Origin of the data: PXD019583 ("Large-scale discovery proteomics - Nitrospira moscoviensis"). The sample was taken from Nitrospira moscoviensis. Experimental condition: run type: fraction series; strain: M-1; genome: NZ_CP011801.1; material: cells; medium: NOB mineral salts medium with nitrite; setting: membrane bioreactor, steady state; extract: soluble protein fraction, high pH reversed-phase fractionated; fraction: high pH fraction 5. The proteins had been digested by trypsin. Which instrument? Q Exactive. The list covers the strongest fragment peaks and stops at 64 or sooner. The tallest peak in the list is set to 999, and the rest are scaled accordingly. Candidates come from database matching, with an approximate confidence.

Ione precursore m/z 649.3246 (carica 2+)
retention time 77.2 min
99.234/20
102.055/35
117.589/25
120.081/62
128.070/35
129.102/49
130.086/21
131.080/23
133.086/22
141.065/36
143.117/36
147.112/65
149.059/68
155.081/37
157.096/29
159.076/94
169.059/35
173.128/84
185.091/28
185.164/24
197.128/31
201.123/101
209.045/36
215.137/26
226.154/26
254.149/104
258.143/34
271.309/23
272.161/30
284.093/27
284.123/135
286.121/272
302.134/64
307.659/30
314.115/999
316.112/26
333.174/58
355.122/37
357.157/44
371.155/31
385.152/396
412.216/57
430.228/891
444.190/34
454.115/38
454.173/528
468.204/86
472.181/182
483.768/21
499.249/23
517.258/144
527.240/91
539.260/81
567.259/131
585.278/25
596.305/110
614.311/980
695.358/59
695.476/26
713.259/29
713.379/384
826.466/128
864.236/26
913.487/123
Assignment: C[Pyro-carbamidomethyl]GLASIVPSPGEK
Estimated confidence: moderate
Also possible: nothing close
Peak identities:
- b3, 314.12
- y6, 614.31
- y4, 430.23
- b5-H2O, 454.17
- b4, 385.15
- y7, 713.38
- a3, 286.12
- b5, 472.18
- y5, 517.26
- int PGE, 284.12
- b6-H2O, 567.26
- y8, 826.47
- y9, 913.49
- y6-H2O, 596.31
- int LAS-H2O, 254.15
- int SI, 201.12
- int AS, 159.08
- int PSPGE, 468.20
- int SI-CO, 173.13
- y1, 147.11
- y7-H2O, 695.36
- y3, 333.17
- y4-H2O, 412.22
- y1-H2O, 129.10
- a4, 357.16
- int PG, 155.08
- int AS-H2O, 141.07
- imm. E, 102.06
- a5, 444.19
- y2-H2O, 258.14
- int SPGE, 371.16
- int VP, 197.13
- int LAS, 272.16
- y6 2+, 307.66
- int PS-CO, 157.10
- int PS, 185.09
- y5-H2O, 499.25
- int AS-CO, 131.08
- y1-NH3, 130.09
- y10-H2O 2+, 483.77